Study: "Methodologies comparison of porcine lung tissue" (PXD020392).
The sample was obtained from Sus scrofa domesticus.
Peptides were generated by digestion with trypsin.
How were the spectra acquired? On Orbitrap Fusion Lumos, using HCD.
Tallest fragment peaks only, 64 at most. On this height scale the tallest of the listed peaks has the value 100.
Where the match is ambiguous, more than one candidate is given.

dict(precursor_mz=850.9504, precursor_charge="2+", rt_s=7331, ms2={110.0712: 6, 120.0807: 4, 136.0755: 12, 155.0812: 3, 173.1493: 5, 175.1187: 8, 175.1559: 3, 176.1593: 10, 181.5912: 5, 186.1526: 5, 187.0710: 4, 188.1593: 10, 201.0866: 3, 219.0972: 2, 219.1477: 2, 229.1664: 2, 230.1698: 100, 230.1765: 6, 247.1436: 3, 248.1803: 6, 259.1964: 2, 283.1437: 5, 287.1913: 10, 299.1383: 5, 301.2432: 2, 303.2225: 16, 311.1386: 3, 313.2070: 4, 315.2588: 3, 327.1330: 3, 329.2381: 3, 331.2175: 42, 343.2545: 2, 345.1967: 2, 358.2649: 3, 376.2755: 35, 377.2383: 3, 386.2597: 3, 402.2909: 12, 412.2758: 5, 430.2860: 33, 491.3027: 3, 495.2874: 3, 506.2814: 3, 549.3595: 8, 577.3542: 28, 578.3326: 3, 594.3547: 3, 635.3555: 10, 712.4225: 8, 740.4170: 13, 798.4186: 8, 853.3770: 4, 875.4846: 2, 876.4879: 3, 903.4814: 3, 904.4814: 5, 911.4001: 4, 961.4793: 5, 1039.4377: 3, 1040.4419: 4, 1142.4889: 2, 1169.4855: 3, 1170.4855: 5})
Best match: (tmt)-TVFYYYGSDK(tmt)
Reliability: 0.99
Close rivals: -
PTMs: a TMT 6/10/11-plex tag on the N-terminus and a TMT 6/10/11-plex tag on K10
Formula: C76[13C]8H119N13[15N]2O22
Calculated monoisotopic mass: 1699.8863 Da
From protein: Src kinase associated phosphoprotein 2 (SKAP2, A0A4X1TWY3)
Protein's organism: Sus scrofa
Measured neutral mass: 1699.886 Da
Residues whose order the peaks leave open: none
Identified fragments: 120.0807 F immonium, 136.0755 Y immonium, 219.1477 internal-VF-CO, 230.1698 cleaved tag, 247.1436 internal-VF, 283.1437 internal-FY-CO, 299.1383 internal-YY-CO, 303.2225 a1, 311.1386 internal-FY, 327.1330 internal-YY, 331.2175 b1, 358.2649 y1-H2O, 376.2755 y1, 402.2909 a2, 412.2758 b2-H2O, 430.2860 b2, 491.3027 y2, 549.3595 a3, 577.3542 b3, 578.3326 y3, 635.3555 y4, 712.4225 a4, 740.4170 b4, 798.4186 y5, 875.4846 a5, 903.4814 b5, 961.4793 y6